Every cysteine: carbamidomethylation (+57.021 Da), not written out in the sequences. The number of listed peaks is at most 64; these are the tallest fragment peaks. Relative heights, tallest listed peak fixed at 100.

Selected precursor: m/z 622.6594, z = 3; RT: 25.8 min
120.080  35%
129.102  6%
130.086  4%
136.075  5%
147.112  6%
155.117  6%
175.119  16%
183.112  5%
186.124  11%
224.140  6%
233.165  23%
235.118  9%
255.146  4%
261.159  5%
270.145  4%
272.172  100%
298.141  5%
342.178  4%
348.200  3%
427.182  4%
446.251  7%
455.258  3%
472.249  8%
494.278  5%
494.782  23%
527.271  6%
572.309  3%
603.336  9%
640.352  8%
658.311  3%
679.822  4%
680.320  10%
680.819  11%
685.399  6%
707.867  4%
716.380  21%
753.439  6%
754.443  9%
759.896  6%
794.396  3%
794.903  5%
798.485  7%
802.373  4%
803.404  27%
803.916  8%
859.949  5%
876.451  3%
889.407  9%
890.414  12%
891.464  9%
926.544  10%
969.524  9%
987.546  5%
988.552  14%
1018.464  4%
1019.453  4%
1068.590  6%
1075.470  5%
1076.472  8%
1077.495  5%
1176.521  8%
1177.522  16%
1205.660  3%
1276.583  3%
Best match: FLSSPEHVNRPINGNGK [very strong]
Chemical formula: C81H128N26O25
Calculated mass: 1864.9544 Da
Precursor error: +1.1 ppm
Intensity explained: 31%
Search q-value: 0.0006
Measured neutral mass: 1864.956 Da
Peptide ends: one end was not made by the enzyme
Order taken from the database: P5-E6, N9-G16
Peak labels:
120.080  35% Imm-F
129.102  6% y1-18
130.086  4% y1-17
136.075  5% unassigned
147.112  6% y1
155.117  6% unassigned
175.119  16% unassigned
183.112  5% unassigned
186.124  11% y2-18
224.140  6% unassigned
233.165  23% a2
235.118  9% unassigned
255.146  4% unassigned
261.159  5% b2
270.145  4% unassigned
272.172  100% unassigned
298.141  5% unassigned
342.178  4% unassigned
348.200  3% unassigned
427.182  4% unassigned
446.251  7% unassigned
455.258  3% unassigned
472.249  8% unassigned
494.278  5% unassigned
494.782  23% unassigned
527.271  6% unassigned
572.309  3% unassigned
603.336  9% y11^2
640.352  8% unassigned
658.311  3% unassigned
679.822  4% unassigned
680.320  10% unassigned
680.819  11% unassigned
685.399  6% unassigned
707.867  4% y13-17^2
716.380  21% y13^2
753.439  6% unassigned
754.443  9% unassigned
759.896  6% y14^2
794.396  3% y15-18^2
794.903  5% y15-17^2
798.485  7% unassigned
802.373  4% unassigned
803.404  27% y15^2
803.916  8% unassigned
859.949  5% y16^2
876.451  3% unassigned
889.407  9% unassigned
890.414  12% unassigned
891.464  9% unassigned
926.544  10% unassigned
969.524  9% y9
987.546  5% unassigned
988.552  14% unassigned
1018.464  4% unassigned
1019.453  4% unassigned
1068.590  6% y10
1075.470  5% unassigned
1076.472  8% unassigned
1077.495  5% unassigned
1176.521  8% unassigned
1177.522  16% unassigned
1205.660  3% y11
1276.583  3% unassigned

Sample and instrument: Sample: Mus musculus. Conditions of this sample: material: liver; extract: carbamyl-lysine peptide immunoenrichment. The digesting enzyme was trypsin. Which instrument and fragmentation? Orbitrap Fusion Lumos and HCD.